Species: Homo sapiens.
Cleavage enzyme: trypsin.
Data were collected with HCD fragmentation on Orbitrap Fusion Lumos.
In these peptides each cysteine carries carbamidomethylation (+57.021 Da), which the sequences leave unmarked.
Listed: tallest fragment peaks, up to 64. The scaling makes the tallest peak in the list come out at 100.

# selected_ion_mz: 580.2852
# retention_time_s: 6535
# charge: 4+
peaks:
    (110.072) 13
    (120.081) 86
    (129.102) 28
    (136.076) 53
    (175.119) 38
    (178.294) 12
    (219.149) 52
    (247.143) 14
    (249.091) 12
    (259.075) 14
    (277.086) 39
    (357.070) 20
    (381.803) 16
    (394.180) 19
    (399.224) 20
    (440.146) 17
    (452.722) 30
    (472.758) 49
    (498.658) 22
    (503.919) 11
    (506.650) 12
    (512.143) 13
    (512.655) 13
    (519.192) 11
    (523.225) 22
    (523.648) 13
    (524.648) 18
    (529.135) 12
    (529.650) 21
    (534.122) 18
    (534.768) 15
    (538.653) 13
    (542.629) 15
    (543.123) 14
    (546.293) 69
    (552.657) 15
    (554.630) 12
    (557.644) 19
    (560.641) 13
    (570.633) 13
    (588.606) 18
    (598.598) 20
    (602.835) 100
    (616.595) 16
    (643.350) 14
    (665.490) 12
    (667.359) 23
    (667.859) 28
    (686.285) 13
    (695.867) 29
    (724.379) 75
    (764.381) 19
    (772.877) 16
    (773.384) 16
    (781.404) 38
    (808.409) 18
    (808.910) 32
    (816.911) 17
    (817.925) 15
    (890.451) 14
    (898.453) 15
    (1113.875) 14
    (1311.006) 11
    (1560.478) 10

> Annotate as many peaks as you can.
y1 = 175.119, y6++ = 399.224, y7++ = 472.758, y8++ = 546.293, y9++ = 602.835, y10++ = 667.359, y11++ = 695.867, y12++ = 724.379, y13++ = 781.404, y14++ = 816.911, y15++ = 898.453, b2 = 247.143, b3 = 394.180, b4 = 523.225, b5 = 686.285, y5-NH3 = 643.350, y13-NH3++ = 772.877, y14-NH3++ = 808.409, a2 = 219.149, internal M[+15.9949]E-CO = 249.091, internal M[+15.9949]E-H2O = 259.075, internal M[+15.9949]E = 277.086, immonium H = 110.072, immonium F = 120.081, immonium Y = 136.076, y10++ isotope = 667.859, y13-NH3++ isotope = 773.384, y14-NH3++ isotope = 808.910

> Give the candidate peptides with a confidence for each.
#1 FVM[+15.9949]EYANGGELFFHLSRER, probability 99%